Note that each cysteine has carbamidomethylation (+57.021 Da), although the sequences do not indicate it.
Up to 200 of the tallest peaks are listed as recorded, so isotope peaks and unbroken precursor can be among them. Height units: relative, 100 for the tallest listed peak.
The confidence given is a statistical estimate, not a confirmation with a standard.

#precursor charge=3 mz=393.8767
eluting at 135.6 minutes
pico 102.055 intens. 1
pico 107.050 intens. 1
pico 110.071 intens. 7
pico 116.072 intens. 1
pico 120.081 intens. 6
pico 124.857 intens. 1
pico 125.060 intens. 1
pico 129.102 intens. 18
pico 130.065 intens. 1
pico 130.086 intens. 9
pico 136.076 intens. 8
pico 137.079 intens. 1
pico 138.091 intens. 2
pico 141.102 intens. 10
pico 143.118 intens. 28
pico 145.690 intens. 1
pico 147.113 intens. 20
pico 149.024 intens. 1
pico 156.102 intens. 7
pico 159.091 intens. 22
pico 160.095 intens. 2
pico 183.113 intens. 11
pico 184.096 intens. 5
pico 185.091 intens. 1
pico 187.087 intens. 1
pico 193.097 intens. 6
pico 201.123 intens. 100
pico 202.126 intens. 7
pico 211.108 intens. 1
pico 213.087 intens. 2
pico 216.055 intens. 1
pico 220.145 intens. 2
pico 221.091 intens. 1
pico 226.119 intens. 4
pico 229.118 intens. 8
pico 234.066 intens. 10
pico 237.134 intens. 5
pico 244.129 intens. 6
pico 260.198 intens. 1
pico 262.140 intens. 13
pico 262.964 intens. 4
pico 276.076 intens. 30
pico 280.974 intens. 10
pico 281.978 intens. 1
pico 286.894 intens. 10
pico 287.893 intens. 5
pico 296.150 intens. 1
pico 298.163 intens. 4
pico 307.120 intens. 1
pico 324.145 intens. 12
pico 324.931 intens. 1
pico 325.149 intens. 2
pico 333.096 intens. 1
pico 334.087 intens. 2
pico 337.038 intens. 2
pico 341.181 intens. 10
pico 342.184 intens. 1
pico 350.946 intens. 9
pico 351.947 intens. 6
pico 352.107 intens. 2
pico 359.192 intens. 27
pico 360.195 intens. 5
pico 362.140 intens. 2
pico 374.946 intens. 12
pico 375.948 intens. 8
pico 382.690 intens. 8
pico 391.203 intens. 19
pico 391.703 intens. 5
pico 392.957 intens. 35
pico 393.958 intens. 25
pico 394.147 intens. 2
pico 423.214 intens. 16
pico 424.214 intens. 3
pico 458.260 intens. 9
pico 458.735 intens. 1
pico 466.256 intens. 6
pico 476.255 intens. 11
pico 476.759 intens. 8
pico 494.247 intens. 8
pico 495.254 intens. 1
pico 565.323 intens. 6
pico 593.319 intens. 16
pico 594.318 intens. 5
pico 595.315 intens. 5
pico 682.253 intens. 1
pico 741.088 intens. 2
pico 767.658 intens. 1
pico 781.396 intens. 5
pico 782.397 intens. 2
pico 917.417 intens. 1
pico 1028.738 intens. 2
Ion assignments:
y1 +K 147.113
y2 +N(deam) 262.140
y3 +P 359.192
y4 +V 458.260
y5 +H 595.315
y5 2+ 298.163
y6 +W 781.396
y6 2+ 391.203
y8 2+ +GI 476.255
b2 +DL 229.118
y1-H2O 129.102
y1-NH3 130.086
y2-H2O 244.129
y3-H2O 341.181
y6-NH3 2+ 382.690
b2-H2O 211.108
a2 201.123
int. PN(deam)-CO 185.091
int. PN(deam) 213.087
int. HV 237.134
int. WH-CO 296.150
int. WH 324.145
int. WHV 423.214
int. GIWH 494.247
imm(H) 110.071
imm(W) 159.091
imm(W) isotope 160.095
a2 isotope 202.126
int. WH isotope 325.149
y3-H2O isotope 342.184
y3 isotope 360.195
y6 2+ isotope 391.703
int. WHV isotope 424.214
y8 2+ isotope 476.759
int. GIWH isotope 495.254
y6 isotope 782.397
Peptide call: DLGIWHVPN(deam)K
Estimated confidence: 99%
Calculated mass: 1178.6084 Da; Mass error: -0.1 ppm; Observed mass: 1178.608 Da; Residues whose order the peaks leave open: D1-L2, G3-I4

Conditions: Species sampled: Homo sapiens. The sample: material: colorectal tissue, microdissected cells (FFPE); clinical group: adenoma. Digested with trypsin. Fragment ions were generated by HCD.